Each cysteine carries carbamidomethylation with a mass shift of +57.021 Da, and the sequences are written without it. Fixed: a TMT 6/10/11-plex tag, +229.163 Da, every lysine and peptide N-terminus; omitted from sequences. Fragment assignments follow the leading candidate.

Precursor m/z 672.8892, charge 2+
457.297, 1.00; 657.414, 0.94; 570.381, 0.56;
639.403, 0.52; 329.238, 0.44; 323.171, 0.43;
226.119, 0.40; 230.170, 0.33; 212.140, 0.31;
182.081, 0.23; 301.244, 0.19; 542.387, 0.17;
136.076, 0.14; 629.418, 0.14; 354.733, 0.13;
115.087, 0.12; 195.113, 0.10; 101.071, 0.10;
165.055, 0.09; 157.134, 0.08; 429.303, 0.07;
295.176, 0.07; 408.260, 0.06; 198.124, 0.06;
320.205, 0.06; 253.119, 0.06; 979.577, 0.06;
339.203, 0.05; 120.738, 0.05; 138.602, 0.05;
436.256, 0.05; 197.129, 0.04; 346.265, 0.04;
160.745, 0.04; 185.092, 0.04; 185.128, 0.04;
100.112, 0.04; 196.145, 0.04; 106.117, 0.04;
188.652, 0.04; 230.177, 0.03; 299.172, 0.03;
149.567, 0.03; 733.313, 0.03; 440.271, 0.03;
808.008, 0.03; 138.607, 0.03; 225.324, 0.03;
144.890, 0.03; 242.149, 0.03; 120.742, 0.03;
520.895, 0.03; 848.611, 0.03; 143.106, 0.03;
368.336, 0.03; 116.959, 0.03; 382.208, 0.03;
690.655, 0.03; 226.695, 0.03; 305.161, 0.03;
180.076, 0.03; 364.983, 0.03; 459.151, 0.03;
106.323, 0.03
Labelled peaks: 182.081: y1 +Y; 253.119: y2 +A; 329.238: b1 +V; 457.297: b2 +Q; 570.381: b3 +L; 657.414: b4 +S; 979.577: b7 +PPQ; 440.271: b2-17; 639.403: b4-18; 301.244: a1; 429.303: a2; 542.387: a3; 629.418: a4; 157.134: internal-LA-28; 185.092: internal-SP; 185.128: internal-LA; 195.113: internal-PP; 198.124: internal-PQ-28; 226.119: internal-PQ; 242.149: internal-QL; 323.171: internal-PPQ; 339.203: internal-PQL; 436.256: internal-PPQL; 101.071: imm Q; 136.076: imm Y; 230.170: cleaved tag
Peptide candidates:
  VQLSPPQLAY, probability 0.99
Mods: only the fixed ones
Calculated monoisotopic mass: 1343.7652 Da
Mass error: -1.0 ppm
Cleavages seen: 7 of 9
From protein: Protein piwi (piwi, Q9VKM1)
Taxon: Drosophila melanogaster
Observed mass: 1343.764 Da
Residues whose order the peaks leave open: P5-Q7

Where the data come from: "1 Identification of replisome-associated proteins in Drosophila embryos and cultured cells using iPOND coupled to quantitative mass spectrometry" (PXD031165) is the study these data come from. The sample derives from Drosophila melanogaster. Enzymatic digestion was performed using trypsin. Fragmentation = HCD.